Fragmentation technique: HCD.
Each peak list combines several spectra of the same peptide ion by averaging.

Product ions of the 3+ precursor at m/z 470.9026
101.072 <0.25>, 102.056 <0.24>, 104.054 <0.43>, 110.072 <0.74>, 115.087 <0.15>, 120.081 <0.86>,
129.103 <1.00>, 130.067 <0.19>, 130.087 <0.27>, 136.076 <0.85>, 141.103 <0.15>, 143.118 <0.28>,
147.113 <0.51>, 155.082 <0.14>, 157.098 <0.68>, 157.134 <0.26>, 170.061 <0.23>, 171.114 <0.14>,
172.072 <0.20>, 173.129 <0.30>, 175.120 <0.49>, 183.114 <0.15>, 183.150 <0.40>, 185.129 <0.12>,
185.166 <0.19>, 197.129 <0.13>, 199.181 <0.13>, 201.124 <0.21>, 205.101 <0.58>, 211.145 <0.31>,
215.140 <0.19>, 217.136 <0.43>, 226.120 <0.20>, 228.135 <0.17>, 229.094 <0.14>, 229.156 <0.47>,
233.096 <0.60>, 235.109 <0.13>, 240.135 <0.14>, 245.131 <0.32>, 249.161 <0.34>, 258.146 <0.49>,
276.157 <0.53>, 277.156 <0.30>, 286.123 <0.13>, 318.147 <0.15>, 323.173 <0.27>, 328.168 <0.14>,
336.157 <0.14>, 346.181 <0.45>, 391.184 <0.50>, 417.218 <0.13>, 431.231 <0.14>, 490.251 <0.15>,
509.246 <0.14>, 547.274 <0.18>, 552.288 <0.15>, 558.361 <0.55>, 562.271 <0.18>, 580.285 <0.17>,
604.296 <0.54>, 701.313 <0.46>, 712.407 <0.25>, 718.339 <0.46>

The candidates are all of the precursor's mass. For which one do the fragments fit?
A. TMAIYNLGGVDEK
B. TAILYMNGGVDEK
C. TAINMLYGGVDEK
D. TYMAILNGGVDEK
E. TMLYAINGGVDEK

E, that is, TMLYAINGGVDEK. Matched ions (b and y): 9 for A, 7 for B, 6 for C, 8 for D and 11 for E.

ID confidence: high, 99%
Explained peaks: Imm-E (102.056), Imm-M (104.054), y1-H2O (129.103), y2-NH3++ (130.067), y1-NH3 (130.087), Imm-Y (136.076), y1 (147.113), a2 (205.101), internal NGG (229.094), b2 (233.096), y2-H2O (258.146), y2 (276.157), b3-H2O (328.168), b3 (346.181), y3 (391.184), y4 (490.251), b4 (509.246), y5 (547.274), a5 (552.288), b5-H2O (562.271), b5 (580.285), y6 (604.296), y7-NH3 (701.313), y7 (718.339)